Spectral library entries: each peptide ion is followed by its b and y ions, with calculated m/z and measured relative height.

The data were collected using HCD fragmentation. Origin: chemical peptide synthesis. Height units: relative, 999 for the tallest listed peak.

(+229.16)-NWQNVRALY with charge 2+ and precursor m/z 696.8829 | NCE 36
182.081 140 y1
295.165 130 y2
344.213 639 b1
514.285 989 b6^2
522.303 170 y4
530.292 420 b2
549.804 260 b7^2
606.346 330 b8^2
621.372 160 y5
658.351 699 b3
735.415 220 y6
772.394 999 b4
863.473 290 y7
871.462 400 b5
1027.563 60 b6
1049.553 529 y8

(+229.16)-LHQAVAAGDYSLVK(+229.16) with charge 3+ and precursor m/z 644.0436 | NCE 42
240.660 50 b2^2
304.690 879 b3^2
340.208 999 b4^2
343.254 130 b1
376.276 470 y1
389.742 220 b5^2
425.261 140 b6^2
460.779 20 b7^2
475.344 420 y2
480.313 450 b2
546.804 40 b9^2
588.428 130 y3
608.372 170 b3
675.460 170 y4
679.409 210 b4
778.477 110 b5
838.524 50 y5
849.514 50 b6
920.552 20 b7
953.551 10 y6
1010.572 20 y7
1081.609 10 y8
1092.600 30 b9

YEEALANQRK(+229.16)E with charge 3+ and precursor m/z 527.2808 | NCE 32
293.113 130 b2
395.243 10 y4^2
422.156 20 b3
452.264 40 y5^2
487.783 150 y6^2
505.318 20 y2
544.325 170 y7^2
579.843 380 y8^2
644.365 999 y9^2
708.886 420 y10^2
903.521 10 y5

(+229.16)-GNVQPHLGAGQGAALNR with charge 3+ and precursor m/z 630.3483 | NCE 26
175.119 70 y1
287.192 10 b1
289.162 20 y2
401.235 210 b2
402.246 40 y3
431.740 450 b6^2
473.283 30 y4
488.282 90 b7^2
500.303 300 b3
516.793 140 b8^2
544.320 20 y5
552.312 60 b9^2
580.822 30 b10^2
582.815 40 y12^2
601.342 120 y6
628.362 999 b4
631.342 70 y13^2
644.852 30 b11^2
673.362 40 b12^2
708.881 50 b13^2
725.414 20 b5
729.400 40 y7
744.399 40 b14^2
744.905 20 y15^2
786.422 190 y8
857.459 120 y9
862.473 50 b6
914.480 749 y10
1027.564 370 y11
1164.623 60 y12
1261.676 70 y13

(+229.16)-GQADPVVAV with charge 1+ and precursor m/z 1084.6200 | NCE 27
287.192 10 b1
415.250 40 b2
484.313 20 y5
486.287 60 b3
601.314 999 b4
698.367 20 b5
797.435 180 b6
896.504 260 b7
967.541 150 b8

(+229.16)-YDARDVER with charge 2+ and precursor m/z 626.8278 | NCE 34
175.119 999 y1
304.162 40 y2
368.203 10 b4^2
373.201 320 y6^2
393.234 90 b1
403.230 659 y3
425.716 80 b5^2
430.715 50 y7^2
475.251 30 b6^2
508.260 709 b2
518.257 150 y4
539.772 300 b7^2
579.298 30 b3
735.399 80 b4
745.395 330 y6
850.426 360 b5
860.422 40 y7
949.494 20 b6
1078.537 360 b7

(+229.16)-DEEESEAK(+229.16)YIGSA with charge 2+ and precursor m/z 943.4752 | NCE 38
177.087 40 y2
345.197 879 b1
474.240 539 b2
603.282 579 b3
688.851 999 b8^2
732.325 559 b4
770.383 470 b9^2
819.357 380 b5
826.925 110 b10^2
855.435 80 b11^2
867.514 140 y6
898.951 40 b12^2
938.551 130 y7
948.400 749 b6
1019.437 420 b7
1067.593 30 y8
1154.625 70 y9

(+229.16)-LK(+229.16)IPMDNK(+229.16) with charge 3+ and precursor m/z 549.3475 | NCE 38
343.254 140 b1
350.760 859 b2^2
376.276 150 y1
407.302 809 b3^2
417.223 90 y5^2
455.828 40 b4^2
490.319 699 y2
521.348 110 b5^2
578.862 679 b6^2
605.346 290 y3
635.883 50 b7^2
652.394 160 y7^2
700.512 150 b2
813.596 100 b3
833.439 999 y5
946.523 90 y6